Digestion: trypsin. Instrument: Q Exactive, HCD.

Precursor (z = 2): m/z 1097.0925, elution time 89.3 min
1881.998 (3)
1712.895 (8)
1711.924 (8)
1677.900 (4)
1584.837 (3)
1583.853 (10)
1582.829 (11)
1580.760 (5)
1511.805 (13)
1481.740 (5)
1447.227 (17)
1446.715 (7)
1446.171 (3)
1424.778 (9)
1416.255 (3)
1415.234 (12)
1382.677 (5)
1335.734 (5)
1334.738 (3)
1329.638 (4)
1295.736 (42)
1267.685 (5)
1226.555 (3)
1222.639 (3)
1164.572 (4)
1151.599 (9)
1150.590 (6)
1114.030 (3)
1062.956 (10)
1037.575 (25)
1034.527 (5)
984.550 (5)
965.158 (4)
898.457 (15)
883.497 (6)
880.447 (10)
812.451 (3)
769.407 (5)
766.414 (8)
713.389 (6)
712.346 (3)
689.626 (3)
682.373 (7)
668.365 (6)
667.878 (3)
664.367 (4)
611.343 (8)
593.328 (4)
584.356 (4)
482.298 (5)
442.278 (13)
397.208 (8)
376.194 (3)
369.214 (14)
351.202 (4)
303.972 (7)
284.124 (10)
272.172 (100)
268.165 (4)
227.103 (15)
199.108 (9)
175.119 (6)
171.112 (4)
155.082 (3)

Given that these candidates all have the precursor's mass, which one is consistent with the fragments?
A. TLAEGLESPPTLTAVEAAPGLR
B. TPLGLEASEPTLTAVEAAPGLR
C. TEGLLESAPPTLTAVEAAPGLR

B fits best.

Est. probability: 99%
Explained peaks: 155.082 = int. PG; 171.112 = a2; 175.119 = y1; 199.108 = b2; 227.103 = int. EP; 268.165 = int. PLG; 351.202 = b4-H2O; 369.214 = b4; 442.278 = y4; 482.298 = b5; 584.356 = y6; 593.328 = b6-H2O; 611.343 = b6; 664.367 = b7-H2O; 682.373 = b7; 713.389 = y7; 769.407 = b8; 812.451 = y8; 880.447 = b9-H2O; 883.497 = y9; 898.457 = b9; 984.550 = y10; 1037.575 = y21-H2O 2+; 1295.736 = y13; 1424.778 = y14; 1511.805 = y15; 1582.829 = y16; 1881.998 = y19